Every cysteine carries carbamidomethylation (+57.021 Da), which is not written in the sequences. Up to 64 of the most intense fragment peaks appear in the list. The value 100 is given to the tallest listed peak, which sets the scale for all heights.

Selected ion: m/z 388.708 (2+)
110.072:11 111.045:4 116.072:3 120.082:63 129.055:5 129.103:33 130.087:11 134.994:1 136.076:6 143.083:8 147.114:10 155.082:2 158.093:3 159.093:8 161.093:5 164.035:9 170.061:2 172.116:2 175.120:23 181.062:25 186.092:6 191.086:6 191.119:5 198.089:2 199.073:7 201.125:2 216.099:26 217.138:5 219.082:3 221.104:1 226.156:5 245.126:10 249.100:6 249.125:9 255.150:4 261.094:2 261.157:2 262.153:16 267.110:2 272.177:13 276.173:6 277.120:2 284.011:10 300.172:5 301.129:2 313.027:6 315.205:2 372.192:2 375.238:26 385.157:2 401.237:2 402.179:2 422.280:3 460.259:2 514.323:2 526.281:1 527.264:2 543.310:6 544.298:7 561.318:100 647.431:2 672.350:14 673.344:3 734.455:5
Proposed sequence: SQWISR
Reliability: 0.95
Alternative assignments: none
Formula: C34H53N11O10
Theoretical neutral mass: 775.3977 Da
Matched intensity: 46%
Bond coverage: 4 of 5
Taxon: Homo sapiens
Observed mass: 775.401 Da
Order not shown by the fragments: S1-Q2
Assigned peaks: y1 = 175.120 | y2 = 262.153 | y3 = 375.238 | y4 = 561.318 | b2 = 216.099 | b3 = 402.179 | y1-NH3 = 158.093 | y2-NH3 = 245.126 | y4-H2O = 543.310 | y5-NH3 = 672.350 | b2-H2O = 198.089 | b2-NH3 = 199.073 | b3-NH3 = 385.157 | internal IS = 201.125 | internal WI-CO = 272.177 | internal WI = 300.172 | imm. W = 159.093

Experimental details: Sample source (organism): Homo sapiens. Proteolytic enzyme: trypsin. Dissociation method: HCD.